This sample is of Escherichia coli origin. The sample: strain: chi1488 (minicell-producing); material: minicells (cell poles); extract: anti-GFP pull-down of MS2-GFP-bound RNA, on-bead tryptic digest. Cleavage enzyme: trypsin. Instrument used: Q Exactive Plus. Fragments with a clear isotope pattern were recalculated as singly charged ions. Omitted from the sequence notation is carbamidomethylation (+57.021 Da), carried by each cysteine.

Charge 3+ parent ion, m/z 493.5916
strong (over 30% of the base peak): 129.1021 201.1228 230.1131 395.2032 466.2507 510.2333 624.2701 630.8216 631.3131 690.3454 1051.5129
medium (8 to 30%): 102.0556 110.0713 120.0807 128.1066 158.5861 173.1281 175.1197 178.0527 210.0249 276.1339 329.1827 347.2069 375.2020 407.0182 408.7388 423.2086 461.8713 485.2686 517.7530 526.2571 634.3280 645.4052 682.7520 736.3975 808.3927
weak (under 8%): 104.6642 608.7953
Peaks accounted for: 175.12 -> y1+ | 395.20 -> y3+ | 510.23 -> y4+ | 624.27 -> y5+ | 808.39 -> y7+ | 1051.51 -> y9+ | 526.26 -> y9++ | 690.35 -> y12++ | 201.12 -> b2+ | 329.18 -> b3+ | 485.27 -> b9++ | 517.75 -> y9-NH3++ | 630.82 -> y11-H2O++ | 631.31 -> y11-NH3++ | 173.13 -> a2+ | 230.11 -> internal TQ
Best match: VTQVKDLANDGYR
Posterior probability: 99%
Modifications: none
Molecular formula: C63H103N19O22
Matched intensity: 58%
Bond coverage: 9 of 12
From protein: Large ribosomal subunit protein uL3 (rplC, P60440)
Position in protein: 34-46
Organism: Escherichia coli